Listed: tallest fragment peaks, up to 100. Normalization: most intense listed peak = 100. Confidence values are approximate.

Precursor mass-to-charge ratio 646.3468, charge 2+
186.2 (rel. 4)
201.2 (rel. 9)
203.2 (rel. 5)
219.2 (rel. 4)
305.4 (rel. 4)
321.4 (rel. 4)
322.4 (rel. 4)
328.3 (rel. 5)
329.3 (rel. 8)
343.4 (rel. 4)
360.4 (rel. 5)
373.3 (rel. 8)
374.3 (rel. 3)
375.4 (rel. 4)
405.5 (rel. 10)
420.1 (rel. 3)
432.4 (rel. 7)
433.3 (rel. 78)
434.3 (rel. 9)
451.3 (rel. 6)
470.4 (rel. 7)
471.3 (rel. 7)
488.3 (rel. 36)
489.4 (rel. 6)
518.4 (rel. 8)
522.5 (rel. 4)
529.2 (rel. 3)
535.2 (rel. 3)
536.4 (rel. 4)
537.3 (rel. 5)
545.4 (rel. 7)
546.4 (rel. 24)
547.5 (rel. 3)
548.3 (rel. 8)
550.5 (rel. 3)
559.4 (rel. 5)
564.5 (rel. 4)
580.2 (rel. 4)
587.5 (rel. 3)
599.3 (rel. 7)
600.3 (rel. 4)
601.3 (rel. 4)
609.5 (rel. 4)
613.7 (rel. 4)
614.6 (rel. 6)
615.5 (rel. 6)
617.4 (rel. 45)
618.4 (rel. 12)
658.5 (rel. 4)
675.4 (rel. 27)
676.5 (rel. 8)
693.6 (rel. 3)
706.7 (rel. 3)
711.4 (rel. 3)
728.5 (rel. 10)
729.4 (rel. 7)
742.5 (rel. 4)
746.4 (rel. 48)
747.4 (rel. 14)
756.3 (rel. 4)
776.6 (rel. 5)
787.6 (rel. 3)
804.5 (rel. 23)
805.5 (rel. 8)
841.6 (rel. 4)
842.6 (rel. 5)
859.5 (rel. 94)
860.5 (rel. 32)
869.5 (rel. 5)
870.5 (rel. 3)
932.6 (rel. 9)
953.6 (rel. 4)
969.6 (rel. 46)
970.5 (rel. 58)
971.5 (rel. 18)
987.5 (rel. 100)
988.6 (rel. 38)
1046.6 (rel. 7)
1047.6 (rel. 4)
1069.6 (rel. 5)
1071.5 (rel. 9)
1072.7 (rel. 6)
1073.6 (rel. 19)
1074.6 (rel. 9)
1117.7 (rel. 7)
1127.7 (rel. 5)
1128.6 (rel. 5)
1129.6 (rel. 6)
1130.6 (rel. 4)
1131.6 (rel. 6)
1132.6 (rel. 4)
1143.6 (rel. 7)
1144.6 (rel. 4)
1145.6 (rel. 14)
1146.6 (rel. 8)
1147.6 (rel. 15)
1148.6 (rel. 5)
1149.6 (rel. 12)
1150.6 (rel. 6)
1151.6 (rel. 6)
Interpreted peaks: y3+ +NAR 360.4 | y4+ +Q 488.3 | y5+ +E 617.4 | y6+ +E 746.4 | y7+ +L 859.5 | b1+ +(itraq8)-Q 433.3 | b2+ +L 546.4 | b3+ +E 675.4 | b4+ +E 804.5 | b5+ +Q 932.6 | b6+ +N 1046.6 | b7+ +A 1117.7 | y5-H2O+ 599.3 | y6-H2O+ 728.5 | b3-NH3+ 658.5 | a1+ 405.5 | a2+ 518.4 | b1+ M+1 434.3 | y4+ M+1 489.4 | b2+ M+1 547.5 | y5+ M+1 618.4 | b3+ M+1 676.5 | y6+ M+1 747.4 | b4+ M+1 805.5 | y7+ M+1 860.5 | b6+ M+1 1047.6
Proposed sequence: (itraq8)-QLEEQNAR - 99%
Mods: an iTRAQ 8-plex tag on the N-terminus; Chemical formula: C46[13C]7H90N17[15N]O19; Error: -3.4 ppm; Cleavages seen: 7 of 7; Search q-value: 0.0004; Observed mass: 1290.679 Da

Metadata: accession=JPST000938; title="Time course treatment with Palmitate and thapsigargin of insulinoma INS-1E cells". Sample: Rattus rattus. Experimental condition: material: INS-1E insulinoma cells; strain: INS-1E. Proteins were subjected to digestion with trypsin. Fragmentation by CID; spectra measured on LTQ Orbitrap Velos. Expect fragment mass errors of up to 0.5 m/z.